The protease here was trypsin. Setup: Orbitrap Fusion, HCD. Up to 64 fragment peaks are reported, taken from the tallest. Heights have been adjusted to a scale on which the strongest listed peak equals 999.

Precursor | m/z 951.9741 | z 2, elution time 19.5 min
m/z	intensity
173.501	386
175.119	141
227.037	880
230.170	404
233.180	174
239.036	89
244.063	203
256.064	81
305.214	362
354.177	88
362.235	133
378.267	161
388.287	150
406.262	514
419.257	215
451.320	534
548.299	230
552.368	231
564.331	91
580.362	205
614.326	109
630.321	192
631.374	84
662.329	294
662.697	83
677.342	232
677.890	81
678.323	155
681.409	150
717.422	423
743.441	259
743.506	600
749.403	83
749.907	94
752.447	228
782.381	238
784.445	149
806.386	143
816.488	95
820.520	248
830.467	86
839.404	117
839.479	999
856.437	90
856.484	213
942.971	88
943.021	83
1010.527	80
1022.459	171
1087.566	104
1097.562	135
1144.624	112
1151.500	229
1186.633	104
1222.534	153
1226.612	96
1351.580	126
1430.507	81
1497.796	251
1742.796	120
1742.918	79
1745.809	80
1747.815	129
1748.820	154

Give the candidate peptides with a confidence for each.
(tmtpro)-NEEESEEAETK(tmtpro), probability 99%

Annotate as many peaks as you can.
{"305.214": "intact tag", "419.257": "b1+", "451.320": "y1+", "548.299": "b2+", "552.368": "y2+", "677.342": "b3+", "678.323": "y9++", "681.409": "y3+", "752.447": "y4+", "806.386": "b4+", "942.971": "precursor-H2O++", "1010.527": "y6+", "1022.459": "b6+", "1097.562": "y7+", "1151.500": "b7+", "1222.534": "b8+", "1226.612": "y8+", "1351.580": "b9+"}

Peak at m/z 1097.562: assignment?
The peak at m/z 1097.562 comes from y7+, that is, the last 7 residues (SEEAETK), charge 1+.

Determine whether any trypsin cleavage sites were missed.
No missed sites.

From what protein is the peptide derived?
Glutamate-rich 5 (Erich5, F1M6T7), residues 350 to 360.

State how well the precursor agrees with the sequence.
Using the theoretical m/z of 951.9748, one obtains an error of -0.8 ppm.